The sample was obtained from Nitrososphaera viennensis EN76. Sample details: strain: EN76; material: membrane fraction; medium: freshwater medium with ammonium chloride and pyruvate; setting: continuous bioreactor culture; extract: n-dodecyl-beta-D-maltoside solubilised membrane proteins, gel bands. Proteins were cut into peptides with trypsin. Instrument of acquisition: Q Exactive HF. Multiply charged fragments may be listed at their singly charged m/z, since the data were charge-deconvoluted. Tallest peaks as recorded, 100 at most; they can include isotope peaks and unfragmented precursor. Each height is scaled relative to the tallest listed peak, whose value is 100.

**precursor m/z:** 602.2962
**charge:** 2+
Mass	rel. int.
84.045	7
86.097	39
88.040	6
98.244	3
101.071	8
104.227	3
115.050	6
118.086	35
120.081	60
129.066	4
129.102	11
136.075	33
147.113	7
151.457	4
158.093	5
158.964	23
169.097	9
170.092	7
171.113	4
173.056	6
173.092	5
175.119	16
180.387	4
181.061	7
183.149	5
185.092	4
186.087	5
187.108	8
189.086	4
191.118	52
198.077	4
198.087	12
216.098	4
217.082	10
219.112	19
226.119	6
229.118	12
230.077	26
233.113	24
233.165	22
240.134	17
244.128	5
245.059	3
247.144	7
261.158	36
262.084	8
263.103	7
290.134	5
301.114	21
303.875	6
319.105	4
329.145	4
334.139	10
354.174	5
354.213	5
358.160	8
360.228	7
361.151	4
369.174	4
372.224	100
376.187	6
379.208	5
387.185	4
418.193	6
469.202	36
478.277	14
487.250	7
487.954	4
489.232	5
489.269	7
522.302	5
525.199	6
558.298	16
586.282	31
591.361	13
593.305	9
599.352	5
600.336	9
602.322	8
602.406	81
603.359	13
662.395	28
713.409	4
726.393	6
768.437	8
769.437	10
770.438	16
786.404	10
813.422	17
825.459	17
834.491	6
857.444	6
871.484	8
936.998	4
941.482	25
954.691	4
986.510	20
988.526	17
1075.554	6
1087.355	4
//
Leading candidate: LFVEEPAAGGDV
Probability: 0.99
Modifications: none; Molecular formula: C54H82N12O19; Intensity explained: 34%; Cleavages seen: 10 of 11; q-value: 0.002; Species: Nitrososphaera viennensis; Measured neutral mass: 1202.578 Da; Cleavage: one end was not made by the enzyme
Peaks accounted for: 84.045 imm(E-H2O) | 86.097 imm(L/I) | 88.040 imm(D) | 118.086 y1 | 120.081 imm(F) | 186.087 internal-AGG | 230.077 internal-GGD | 233.113 y2 | 233.165 a2 | 240.134 internal-PAA | 261.158 b2 | 290.134 y3 | 301.114 internal-AGGD | 329.145 y4-H2O | 354.174 internal-PAAGG | 358.160 internal-VEE | 360.228 b3 | 369.174 internal-EPAA | 376.187 internal-FVE | 418.193 y5 | 469.202 internal-PAAGGD | 489.232 y6 | 489.269 b4 | 586.282 y7 | 786.404 b7 | 857.444 b8